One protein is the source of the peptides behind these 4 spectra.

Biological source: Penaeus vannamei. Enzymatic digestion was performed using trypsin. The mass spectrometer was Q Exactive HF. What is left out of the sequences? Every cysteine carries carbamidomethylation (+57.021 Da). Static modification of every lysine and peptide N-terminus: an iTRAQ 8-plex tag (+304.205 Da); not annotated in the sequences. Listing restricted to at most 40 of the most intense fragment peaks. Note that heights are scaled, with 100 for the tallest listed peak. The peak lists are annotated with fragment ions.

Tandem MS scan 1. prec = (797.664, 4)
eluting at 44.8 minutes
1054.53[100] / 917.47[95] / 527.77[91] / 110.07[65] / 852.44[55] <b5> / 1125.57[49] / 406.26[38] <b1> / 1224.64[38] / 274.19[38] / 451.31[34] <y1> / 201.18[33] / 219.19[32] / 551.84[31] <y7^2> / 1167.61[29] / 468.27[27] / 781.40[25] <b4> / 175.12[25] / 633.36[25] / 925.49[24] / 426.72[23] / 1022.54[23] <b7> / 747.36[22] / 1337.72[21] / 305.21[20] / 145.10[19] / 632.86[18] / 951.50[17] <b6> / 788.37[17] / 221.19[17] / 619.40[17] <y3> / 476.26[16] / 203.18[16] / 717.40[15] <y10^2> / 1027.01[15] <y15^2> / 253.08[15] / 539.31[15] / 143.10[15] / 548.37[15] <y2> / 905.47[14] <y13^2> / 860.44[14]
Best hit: TPYDAVALNENFDESDIRVDAPK - 0.99

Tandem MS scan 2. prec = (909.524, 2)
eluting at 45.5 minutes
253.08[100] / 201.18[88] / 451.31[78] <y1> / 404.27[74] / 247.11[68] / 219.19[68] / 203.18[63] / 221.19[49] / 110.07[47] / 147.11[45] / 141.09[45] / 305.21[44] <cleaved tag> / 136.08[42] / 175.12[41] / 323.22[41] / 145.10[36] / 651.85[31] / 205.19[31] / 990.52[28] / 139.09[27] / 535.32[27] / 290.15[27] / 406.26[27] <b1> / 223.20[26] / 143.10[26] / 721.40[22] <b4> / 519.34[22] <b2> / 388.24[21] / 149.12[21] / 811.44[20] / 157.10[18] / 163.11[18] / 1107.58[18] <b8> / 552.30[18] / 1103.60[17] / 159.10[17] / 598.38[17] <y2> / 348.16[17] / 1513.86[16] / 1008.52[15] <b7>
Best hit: TISDASEVLFK - 0.99

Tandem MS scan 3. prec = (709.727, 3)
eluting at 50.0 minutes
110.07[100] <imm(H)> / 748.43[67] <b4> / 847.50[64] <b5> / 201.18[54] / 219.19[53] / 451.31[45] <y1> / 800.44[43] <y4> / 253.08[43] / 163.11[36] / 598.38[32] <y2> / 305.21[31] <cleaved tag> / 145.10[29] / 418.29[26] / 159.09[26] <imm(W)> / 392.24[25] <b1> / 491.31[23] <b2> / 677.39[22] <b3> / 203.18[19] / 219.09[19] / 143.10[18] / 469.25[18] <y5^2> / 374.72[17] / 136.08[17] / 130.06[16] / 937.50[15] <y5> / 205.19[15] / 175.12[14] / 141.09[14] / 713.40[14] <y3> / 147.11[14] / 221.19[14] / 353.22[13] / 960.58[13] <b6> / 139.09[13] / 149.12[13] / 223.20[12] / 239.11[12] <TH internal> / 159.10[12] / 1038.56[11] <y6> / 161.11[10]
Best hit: SVWAVIETHSDFK - 0.99

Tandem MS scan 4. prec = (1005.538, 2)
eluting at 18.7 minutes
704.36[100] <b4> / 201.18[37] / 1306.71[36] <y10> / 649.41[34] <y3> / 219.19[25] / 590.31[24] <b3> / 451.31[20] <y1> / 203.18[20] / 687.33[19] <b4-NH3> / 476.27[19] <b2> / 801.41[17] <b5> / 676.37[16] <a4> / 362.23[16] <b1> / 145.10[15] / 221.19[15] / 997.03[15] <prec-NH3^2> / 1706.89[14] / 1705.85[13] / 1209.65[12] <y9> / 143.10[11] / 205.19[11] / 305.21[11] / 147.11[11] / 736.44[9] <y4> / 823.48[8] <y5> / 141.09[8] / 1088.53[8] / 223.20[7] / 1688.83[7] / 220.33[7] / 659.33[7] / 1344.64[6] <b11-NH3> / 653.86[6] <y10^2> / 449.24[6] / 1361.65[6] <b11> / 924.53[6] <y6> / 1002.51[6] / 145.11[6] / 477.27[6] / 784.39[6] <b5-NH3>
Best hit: GNNNPPTSTSSPTK - 0.99

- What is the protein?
  VWFA domain-containing protein (C7M84_015310, A0A423SR26).

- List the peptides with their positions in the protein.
  TISDASEVLFK (48-58), TPYDAVALNENFDESDIRVDAPK (80-102), SVWAVIETHSDFK (270-282), GNNNPPTSTSSPTK (283-296).

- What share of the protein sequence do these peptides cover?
  61 of 937 amino acid residues (7%).